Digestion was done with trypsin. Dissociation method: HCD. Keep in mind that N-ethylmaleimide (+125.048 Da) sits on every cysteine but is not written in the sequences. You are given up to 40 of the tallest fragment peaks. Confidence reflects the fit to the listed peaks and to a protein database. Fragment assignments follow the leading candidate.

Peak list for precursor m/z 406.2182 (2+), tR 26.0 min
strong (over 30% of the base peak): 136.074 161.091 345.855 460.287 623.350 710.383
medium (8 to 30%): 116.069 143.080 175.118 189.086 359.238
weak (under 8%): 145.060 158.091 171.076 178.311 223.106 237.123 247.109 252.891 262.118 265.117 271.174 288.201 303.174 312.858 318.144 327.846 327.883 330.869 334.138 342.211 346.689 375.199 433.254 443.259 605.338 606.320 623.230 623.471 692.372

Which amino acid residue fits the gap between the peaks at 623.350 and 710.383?
The gap amounts to 87.033; the matching residue is serine (S) at residue mass 87.032.

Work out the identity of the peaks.
immonium Y (136.074), y1-NH3 (158.091), a2 (161.091), b2-H2O (171.076), y1 (175.118), b2 (189.086), internal YT-CO (237.123), internal YT-H2O (247.109), internal YT (265.117), y2-NH3 (271.174), y2 (288.201), y5-H2O 2+ (303.174), b3-H2O (334.138), y3-NH3 (342.211), y6-H2O 2+ (346.689), y3 (359.238), y4-NH3 (443.259), y4 (460.287), y5-H2O (605.338), y5-NH3 (606.320), y5 (623.350), y6-H2O (692.372), y6 (710.383)

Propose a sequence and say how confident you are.
TSYTALR
How sure: 99%